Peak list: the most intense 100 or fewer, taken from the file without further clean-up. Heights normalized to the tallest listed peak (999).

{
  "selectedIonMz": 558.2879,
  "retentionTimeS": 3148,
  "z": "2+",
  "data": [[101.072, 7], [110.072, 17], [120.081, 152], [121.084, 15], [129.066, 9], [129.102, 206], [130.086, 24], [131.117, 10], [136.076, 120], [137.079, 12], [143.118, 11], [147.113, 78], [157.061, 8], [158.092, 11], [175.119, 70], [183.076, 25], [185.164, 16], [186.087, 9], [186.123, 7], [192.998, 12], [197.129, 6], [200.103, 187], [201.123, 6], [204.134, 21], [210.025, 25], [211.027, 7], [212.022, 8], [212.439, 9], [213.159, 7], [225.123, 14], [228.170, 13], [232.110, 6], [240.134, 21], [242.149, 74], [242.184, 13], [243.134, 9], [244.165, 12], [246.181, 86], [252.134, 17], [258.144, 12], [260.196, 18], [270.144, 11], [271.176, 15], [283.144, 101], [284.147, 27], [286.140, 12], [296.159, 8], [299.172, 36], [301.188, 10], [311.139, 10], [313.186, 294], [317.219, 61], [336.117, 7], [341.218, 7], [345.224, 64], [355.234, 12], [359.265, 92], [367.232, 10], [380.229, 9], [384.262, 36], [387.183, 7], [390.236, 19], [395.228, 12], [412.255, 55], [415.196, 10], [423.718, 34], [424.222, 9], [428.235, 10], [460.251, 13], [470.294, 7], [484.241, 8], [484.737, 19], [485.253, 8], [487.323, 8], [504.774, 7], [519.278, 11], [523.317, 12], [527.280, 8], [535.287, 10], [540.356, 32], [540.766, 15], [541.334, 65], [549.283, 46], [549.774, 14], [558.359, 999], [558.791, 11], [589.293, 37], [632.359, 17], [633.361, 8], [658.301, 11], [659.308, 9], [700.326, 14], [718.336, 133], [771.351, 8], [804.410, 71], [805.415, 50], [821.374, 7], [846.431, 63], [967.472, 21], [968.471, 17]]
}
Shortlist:
#1 (+27.99)-QLKEEDGLR - high, 85%
Mods: formylation on the N-terminus
Elemental formula: C46H78N14O18
Calculated monoisotopic mass: 1114.5619 Da
Error: -0.5 ppm
Explained intensity: 17%
Cleavages seen: 7 of 8
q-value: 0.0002
Protein: Vesicle-associated membrane protein-associated protein B (Vapb, Q9QY76)
Organism: Mus musculus
Order not fixed by the main ion series: G7-L8
Explained peaks:
- immonium Q, 101.072
- a1, 129.066
- b1, 157.061
- y1-NH3, 158.092
- y1, 175.119
- a2, 242.149
- b2-H2O, 252.134
- b2, 270.144
- y2-NH3, 271.176
- int DGL, 286.140
- y3, 345.224
- b3-H2O, 380.229
- y7^2, 423.718
- y7^2 13C, 424.222
- y4, 460.251
- b4, 527.280
- precursor-H2O^2, 549.283
- precursor-NH3^2, 549.774
- y5, 589.293
- y6-H2O, 700.326
- y6, 718.336
- b6, 771.351
- y7, 846.431

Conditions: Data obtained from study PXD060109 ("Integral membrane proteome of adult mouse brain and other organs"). This sample is of Mus musculus origin. Sample conditions: genotype: wild type; material: spleen; extract: integral membrane fraction (carbonate-extracted); time: adult. Protease for the digest: trypsin.